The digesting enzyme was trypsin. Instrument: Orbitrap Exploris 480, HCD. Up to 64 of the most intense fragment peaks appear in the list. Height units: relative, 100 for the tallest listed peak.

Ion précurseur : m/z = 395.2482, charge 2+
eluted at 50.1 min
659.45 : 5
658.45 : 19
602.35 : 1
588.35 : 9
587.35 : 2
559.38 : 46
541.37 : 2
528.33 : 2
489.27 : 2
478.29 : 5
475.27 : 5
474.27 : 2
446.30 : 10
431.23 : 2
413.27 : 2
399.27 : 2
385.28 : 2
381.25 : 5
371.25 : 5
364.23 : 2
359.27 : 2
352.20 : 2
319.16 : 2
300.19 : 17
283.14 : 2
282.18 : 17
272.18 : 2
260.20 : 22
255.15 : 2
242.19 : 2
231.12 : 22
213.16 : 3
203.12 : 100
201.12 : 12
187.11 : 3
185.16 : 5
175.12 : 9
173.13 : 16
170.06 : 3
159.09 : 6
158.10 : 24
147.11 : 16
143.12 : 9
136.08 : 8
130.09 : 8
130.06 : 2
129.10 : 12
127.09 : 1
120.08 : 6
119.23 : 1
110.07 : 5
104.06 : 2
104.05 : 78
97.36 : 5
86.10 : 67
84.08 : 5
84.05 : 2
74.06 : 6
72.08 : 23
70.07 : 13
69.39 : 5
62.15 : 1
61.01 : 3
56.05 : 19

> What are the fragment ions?
y1 +K: 147.11
y2 +I: 260.20
y3 +V: 359.27
y4 +S: 446.30
y5 +L: 559.38
y6 +V: 658.45
b2 +MV: 231.12
b4 +LS: 431.23
y1-18: 129.10
y1-17: 130.09
y2-18: 242.19
y5-18: 541.37
a2: 203.12
int. LS-28: 173.13
int. VL-28: 185.16
int. SV: 187.11
int. LS: 201.12
int. VL: 213.16
int. VLS-18: 282.18
int. VLS: 300.19
int. LSVI: 413.27
immonium V: 72.08
immonium K-17: 84.08
immonium L/I: 86.10
immonium M: 104.05

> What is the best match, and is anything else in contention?
MVLSVIK
Chance of being right: 99%

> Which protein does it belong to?
Phosphate-specific transport system accessory protein PhoU (Pden_4326, A1BA46), residues 85 to 91.

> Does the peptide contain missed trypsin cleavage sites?
It has none.

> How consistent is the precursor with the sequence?
Compared with the calculated m/z (395.2488), the error amounts to -1.5 ppm.